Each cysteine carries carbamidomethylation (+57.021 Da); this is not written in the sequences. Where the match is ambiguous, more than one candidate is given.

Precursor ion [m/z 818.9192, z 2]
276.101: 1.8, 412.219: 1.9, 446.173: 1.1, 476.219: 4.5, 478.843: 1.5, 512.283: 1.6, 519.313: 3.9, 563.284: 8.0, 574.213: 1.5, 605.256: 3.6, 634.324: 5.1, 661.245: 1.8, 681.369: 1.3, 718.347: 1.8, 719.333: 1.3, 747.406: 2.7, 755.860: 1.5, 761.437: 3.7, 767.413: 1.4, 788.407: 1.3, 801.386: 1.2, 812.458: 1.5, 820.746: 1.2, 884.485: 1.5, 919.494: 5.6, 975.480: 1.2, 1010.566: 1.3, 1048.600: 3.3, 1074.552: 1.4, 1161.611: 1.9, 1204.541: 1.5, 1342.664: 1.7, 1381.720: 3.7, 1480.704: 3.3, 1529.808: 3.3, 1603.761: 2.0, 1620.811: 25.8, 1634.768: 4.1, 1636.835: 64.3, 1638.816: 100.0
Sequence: M(ox)QK(lac)EITALAPSTMK, probability 40%
Measured neutral mass: 1635.824 Da
Annotation: 1636.835 p, 563.284 y5, 919.494 y9, 634.324 y6, 476.219 b3, 605.256 b4, 747.406 y7, 1161.611 y11, 412.219 b3-CH4SO, 276.101 b2, 718.347 b5, 1342.664 b12-NH3, 1074.552 b9, 681.369 y12++, 801.386 b6-H2O

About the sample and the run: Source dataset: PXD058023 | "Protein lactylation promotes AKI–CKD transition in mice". Biological source: Mus musculus. Conditions of this sample: material: kidney. Proteolysis was carried out with trypsin. Source instrument: timsTOF Pro. The software merged each recognised isotope cluster into one peak at charge 1.